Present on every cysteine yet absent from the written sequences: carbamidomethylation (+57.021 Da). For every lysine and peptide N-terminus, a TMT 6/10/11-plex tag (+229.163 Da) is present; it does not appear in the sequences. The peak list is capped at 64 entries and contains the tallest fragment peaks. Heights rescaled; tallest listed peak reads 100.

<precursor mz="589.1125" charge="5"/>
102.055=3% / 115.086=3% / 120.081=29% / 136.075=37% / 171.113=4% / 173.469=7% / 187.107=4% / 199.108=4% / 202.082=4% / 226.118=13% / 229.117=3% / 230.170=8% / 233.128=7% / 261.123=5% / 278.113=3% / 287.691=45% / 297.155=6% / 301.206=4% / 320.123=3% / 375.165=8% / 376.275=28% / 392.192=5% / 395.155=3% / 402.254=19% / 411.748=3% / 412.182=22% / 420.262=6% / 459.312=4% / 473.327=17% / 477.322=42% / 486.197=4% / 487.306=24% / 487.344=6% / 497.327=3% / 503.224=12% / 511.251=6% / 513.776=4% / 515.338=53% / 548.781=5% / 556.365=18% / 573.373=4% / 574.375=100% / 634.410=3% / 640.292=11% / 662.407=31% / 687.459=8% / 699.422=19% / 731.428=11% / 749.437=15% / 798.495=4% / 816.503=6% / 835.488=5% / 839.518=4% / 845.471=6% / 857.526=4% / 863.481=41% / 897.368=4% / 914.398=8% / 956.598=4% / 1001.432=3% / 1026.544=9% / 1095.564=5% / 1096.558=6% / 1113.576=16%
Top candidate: ATIFSNYSPYNQPQADVELPTK (0.99)
PTMs: only the fixed ones
Chemical formula: C128[13C]8H207N29[15N]2O41
Calculated monoisotopic mass: 2940.5275 Da
Share of listed intensity explained: 83%
Bonds covered: 13 of 21
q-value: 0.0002
Neutral mass: 2940.526 Da
Order taken from the database: P9-V17
Fragment ions: immonium E (102.055), immonium F (120.081), immonium Y (136.075), internal PT-CO (171.113), internal PT (199.108), internal SN (202.082), internal QP (226.118), internal VE (229.117), tag ion (230.170), internal PY-CO (233.128), internal PY (261.123), internal NY (278.113), y3^2 (287.691), internal PQA (297.155), b1 (301.206), internal PYN (375.165), y1 (376.275), b2 (402.254), internal PQAD (412.182), y2-H2O (459.312), y2 (477.322), a3 (487.344), b3-H2O (497.327), internal PYNQ (503.224), internal PQADV (511.251), b3 (515.338), y3-H2O (556.365), y3 (574.375), a4 (634.410), internal PQADVE (640.292), b4 (662.407), y4 (687.459), b5-H2O (731.428), b5 (749.437), y5-H2O (798.495), y5 (816.503), a6 (835.488), b6-H2O (845.471), b6 (863.481), b7 (1026.544), b8-H2O (1095.564), b8-NH3 (1096.558), b8 (1113.576)

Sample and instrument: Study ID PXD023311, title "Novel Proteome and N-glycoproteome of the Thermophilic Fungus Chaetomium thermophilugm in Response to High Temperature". The analysed material came from Thermochaetoides thermophila. Experimental condition: strain: CGMCC 3.17990; material: mycelium; medium: CCM medium; time: 3 days growth; temperature: 30, 50 and 55 °C mixed in one TMT set; fraction: 9. Protease: trypsin. These are HCD spectra acquired on Q Exactive Plus.